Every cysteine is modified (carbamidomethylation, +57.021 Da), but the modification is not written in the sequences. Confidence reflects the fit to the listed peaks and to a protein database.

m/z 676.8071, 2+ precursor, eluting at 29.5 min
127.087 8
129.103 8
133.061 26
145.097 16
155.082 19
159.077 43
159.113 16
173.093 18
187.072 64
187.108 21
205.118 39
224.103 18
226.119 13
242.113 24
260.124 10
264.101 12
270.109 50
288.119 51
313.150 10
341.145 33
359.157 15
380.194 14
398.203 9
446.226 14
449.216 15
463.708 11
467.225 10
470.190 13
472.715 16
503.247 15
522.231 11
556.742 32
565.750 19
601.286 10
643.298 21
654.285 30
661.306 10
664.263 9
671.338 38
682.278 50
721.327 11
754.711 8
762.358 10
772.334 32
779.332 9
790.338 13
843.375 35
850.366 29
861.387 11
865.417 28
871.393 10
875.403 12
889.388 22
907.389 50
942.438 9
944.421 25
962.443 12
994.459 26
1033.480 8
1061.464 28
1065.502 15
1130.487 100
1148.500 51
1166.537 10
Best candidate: DATAEGHPAGPGSVS
How sure: almost certain, 99%
Mods: none; Calculated monoisotopic mass: 1351.6004 Da; Error: -0.6 ppm; Cleavages seen: 10 of 14; Observed mass: 1351.600 Da; Termini: one end was not made by the enzyme
Assigned peaks:
127.087 8 int(GP-CO)
129.103 8 n/a
133.061 26 n/a
145.097 16 int(AT-CO)
155.082 19 int(GP)
159.077 43 a(2)
159.113 16 n/a
173.093 18 int(AT)
187.072 64 b(2)
187.108 21 y(2)-H2O
205.118 39 y(2)
224.103 18 int(PGS-H2O)
226.119 13 int(PAG)
242.113 24 int(PGS)
260.124 10 a(3)
264.101 12 n/a
270.109 50 b(3)-H2O
288.119 51 b(3)
313.150 10 n/a
341.145 33 b(4)-H2O
359.157 15 b(4)
380.194 14 int(PAGPG)
398.203 9 n/a
446.226 14 y(5)
449.216 15 n/a
463.708 11 n/a
467.225 10 int(PAGPGS)
470.190 13 b(5)-H2O
472.715 16 n/a
503.247 15 y(6)
522.231 11 b(12)-H2O²⁺
556.742 32 n/a
565.750 19 b(13)-H2O²⁺
601.286 10 n/a
643.298 21 n/a
654.285 30 a(7)
661.306 10 n/a
664.263 9 b(7)-H2O
671.338 38 y(8)
682.278 50 b(7)
721.327 11 n/a
754.711 8 n/a
762.358 10 n/a
772.334 32 n/a
779.332 9 b(8)
790.338 13 n/a
843.375 35 n/a
850.366 29 b(9)
861.387 11 n/a
865.417 28 y(10)
871.393 10 n/a
875.403 12 n/a
889.388 22 b(10)-H2O
907.389 50 b(10)
942.438 9 n/a
944.421 25 n/a
962.443 12 n/a
994.459 26 y(11)
1033.480 8 n/a
1061.464 28 b(12)
1065.502 15 y(12)
1130.487 100 b(13)-H2O
1148.500 51 b(13)
1166.537 10 y(13)

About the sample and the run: Proteolytic enzyme: Asp-N. Which instrument and fragmentation? Orbitrap Exploris 480 and HCD.